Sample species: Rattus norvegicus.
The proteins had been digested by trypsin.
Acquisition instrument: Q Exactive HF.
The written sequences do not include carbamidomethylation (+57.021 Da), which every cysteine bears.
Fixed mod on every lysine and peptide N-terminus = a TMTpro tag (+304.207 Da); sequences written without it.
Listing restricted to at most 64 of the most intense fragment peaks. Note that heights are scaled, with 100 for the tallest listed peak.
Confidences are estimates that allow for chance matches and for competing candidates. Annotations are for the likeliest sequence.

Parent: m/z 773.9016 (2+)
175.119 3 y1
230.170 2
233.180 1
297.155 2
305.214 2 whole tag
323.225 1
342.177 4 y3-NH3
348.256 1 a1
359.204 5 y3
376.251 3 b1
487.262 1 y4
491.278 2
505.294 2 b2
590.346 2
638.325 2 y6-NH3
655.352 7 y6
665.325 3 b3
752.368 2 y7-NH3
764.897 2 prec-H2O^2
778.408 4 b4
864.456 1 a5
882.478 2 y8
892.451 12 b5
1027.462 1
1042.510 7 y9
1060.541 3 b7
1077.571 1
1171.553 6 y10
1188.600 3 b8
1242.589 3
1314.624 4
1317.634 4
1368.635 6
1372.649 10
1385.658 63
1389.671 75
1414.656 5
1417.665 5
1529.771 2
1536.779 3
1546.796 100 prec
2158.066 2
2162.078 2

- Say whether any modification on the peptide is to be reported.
  No reportable modification.

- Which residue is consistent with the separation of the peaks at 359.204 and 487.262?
  The spacing of 128.058 matches glutamine (Q), whose residue mass is 128.059.

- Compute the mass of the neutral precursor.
  1545.789 Da = 2 × (m/z − 1.00728).

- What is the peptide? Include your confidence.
  AECLNPAQPSR
Certainty: 0.99
Lower-ranked matches: none found

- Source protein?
  RCG19928 (rCG_19928, A6KTD4), residues 84 to 94; number of other genes with the same peptide: 1.

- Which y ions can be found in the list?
  y1, y3, y4, y6, y8, y9 and y10.